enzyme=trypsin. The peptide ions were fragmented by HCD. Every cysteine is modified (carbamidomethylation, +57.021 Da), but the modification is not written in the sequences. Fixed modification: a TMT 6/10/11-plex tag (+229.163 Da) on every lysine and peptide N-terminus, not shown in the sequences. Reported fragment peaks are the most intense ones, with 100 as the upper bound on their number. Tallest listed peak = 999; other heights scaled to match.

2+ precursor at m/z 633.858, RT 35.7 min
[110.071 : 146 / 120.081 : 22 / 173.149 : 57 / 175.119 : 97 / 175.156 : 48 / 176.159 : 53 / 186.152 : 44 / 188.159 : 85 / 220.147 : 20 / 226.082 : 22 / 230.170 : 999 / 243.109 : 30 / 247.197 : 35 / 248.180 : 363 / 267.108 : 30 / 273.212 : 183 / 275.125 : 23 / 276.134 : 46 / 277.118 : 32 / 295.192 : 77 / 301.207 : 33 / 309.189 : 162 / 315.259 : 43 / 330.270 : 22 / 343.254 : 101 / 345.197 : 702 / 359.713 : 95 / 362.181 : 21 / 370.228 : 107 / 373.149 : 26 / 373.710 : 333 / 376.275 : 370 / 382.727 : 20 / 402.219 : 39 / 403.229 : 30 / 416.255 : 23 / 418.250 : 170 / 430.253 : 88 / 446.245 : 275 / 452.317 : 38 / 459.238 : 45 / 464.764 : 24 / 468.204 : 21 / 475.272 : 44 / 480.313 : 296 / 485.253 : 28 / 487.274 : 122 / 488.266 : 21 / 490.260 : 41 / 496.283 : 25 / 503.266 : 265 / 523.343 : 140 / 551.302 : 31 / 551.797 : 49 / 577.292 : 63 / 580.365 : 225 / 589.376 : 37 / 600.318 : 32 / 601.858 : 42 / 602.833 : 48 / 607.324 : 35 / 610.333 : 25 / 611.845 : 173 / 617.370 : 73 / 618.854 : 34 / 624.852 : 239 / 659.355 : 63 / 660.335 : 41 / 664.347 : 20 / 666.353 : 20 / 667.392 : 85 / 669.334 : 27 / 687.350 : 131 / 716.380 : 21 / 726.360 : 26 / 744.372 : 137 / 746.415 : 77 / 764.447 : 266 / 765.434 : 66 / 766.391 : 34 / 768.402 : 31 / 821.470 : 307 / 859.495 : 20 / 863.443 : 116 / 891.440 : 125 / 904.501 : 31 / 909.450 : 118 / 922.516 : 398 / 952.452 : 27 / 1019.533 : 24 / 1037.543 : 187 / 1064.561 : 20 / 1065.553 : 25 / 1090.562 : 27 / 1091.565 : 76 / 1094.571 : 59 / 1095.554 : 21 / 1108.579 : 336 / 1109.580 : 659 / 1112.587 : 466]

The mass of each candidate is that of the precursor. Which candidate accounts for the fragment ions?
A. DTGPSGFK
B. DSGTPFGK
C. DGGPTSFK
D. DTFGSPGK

The answer is A, DTGPSGFK. Matched b and y ions stand at 15 for A, 7 for B, 8 for C and 8 for D.

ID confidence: 99%
Interpreted peaks: 376.275 [y1+]; 523.343 [y2+]; 580.365 [y3+]; 667.392 [y4+]; 764.447 [y5+]; 382.727 [y5++]; 821.470 [y6+]; 922.516 [y7+]; 345.197 [b1+]; 446.245 [b2+]; 503.266 [b3+]; 600.318 [b4+]; 687.350 [b5+]; 744.372 [b6+]; 891.440 [b7+]; 904.501 [y7-H2O+]; 485.253 [b3-H2O+]; 669.334 [b5-H2O+]; 726.360 [b6-H2O+]; 418.250 [a2+]; 475.272 [a3+]; 659.355 [a5+]; 716.380 [a6+]; 863.443 [a7+]; 624.852 [precursor-H2O++]; 120.081 [immonium F]; 230.170 [tag ion]